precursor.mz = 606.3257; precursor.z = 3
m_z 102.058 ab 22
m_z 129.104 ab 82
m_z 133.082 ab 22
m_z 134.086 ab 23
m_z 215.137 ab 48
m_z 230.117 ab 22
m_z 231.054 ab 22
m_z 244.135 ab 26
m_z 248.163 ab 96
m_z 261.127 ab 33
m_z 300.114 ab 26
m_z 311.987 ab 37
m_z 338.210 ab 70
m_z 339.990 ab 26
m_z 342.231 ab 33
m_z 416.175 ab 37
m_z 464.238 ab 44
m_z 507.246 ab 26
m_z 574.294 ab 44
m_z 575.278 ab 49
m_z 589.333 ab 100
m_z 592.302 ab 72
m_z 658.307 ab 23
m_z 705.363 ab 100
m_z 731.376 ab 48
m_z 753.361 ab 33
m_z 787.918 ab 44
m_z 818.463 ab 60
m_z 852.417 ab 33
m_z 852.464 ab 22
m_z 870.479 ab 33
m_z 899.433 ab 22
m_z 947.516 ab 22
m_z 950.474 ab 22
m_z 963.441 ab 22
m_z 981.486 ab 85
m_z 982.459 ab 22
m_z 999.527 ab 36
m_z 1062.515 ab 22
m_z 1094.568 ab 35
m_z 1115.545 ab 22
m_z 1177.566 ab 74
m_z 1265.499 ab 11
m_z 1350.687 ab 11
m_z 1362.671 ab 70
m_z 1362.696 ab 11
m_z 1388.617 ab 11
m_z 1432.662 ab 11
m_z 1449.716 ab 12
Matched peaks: 248.163 = y2 +TK | 464.238 = y4 +TD | 592.302 = y5 +Q | 818.463 = y7 +LL | 947.516 = y8 +E | 1062.515 = y9 +D | 1177.566 = y10 +D | 1362.671 = y12 +GK | 731.376 = y13++ +V | 787.918 = y14++ +L | 129.104 = y1-H2O | 574.294 = y5-H2O | 575.278 = y5-NH3 | 338.210 = b3-H2O | 981.486 = b9-H2O | 982.459 = b9-NH3 | 1094.568 = b10-H2O | 215.137 = a2 | 230.117 = int QT
Shortlist:
* ELLVGKDDELLQTDTK	0.99
PTMs: none; Precursor mass error: +4.8 ppm

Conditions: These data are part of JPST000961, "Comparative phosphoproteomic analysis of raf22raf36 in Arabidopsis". Organism of origin: Arabidopsis thaliana. Digest: trypsin. Instrument for these spectra: TripleTOF 5600.